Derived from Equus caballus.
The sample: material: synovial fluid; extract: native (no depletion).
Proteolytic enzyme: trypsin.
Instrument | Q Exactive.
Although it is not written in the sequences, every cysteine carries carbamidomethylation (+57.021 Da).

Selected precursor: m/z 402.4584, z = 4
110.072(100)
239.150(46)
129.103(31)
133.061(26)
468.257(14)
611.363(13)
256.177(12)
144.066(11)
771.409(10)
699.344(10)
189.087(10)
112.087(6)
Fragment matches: [(133.06, "y1"), (771.41, "y7"), (256.18, "b2"), (468.26, "b4"), (699.34, "b7"), (239.15, "b2-NH3"), (110.07, "immonium H"), (112.09, "immonium R-NH3")]
Best match: VRPDSSGHGNTRPIN (confidence 0.90)
Bond coverage: 5 of 14 | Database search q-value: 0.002 | Neutral mass: 1605.804 Da | Peptide ends: one end was not made by the enzyme | Order taken from the database: V1-R2, P3-D4, S5-G7, G9-I14